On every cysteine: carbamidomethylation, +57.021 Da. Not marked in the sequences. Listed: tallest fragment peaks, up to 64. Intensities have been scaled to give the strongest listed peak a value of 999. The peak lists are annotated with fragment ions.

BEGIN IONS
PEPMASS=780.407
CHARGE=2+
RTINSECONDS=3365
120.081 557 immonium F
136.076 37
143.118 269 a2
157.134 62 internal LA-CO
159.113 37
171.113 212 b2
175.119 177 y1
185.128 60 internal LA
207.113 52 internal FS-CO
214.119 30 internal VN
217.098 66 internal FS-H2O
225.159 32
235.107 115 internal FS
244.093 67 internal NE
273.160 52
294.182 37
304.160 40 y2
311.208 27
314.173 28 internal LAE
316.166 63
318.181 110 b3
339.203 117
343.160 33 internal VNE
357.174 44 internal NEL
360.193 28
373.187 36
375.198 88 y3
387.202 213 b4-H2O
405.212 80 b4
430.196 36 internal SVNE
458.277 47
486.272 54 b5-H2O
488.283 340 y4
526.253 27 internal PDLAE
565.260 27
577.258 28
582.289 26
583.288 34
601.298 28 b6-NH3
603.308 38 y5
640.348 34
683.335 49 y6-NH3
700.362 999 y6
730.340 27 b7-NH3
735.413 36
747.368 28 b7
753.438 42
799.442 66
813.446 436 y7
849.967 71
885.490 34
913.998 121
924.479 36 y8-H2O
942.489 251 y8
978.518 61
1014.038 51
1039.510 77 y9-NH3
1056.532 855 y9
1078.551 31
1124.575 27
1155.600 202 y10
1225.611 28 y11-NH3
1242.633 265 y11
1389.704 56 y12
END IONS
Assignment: GIFSVNELPDLAER
Estimated confidence: almost certain
Not ruled out: none
Modified residues: none; Elemental formula: C69H110N18O23; Monoisotopic mass: 1558.7991 Da; Matched intensity: 84%; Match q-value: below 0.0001; Source protein: Magnesium chelatase (FRAAL6214, Q0RCI7); Protein's organism: Frankia alni; Neutral mass: 1558.799 Da; Order taken from the database: G1-I2

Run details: The biological material was derived from Frankia alni ACN14a. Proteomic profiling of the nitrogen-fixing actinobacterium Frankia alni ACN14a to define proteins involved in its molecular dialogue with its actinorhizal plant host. Sample conditions: strain: ACN14a. The proteins had been digested by trypsin. The data come from Q Exactive.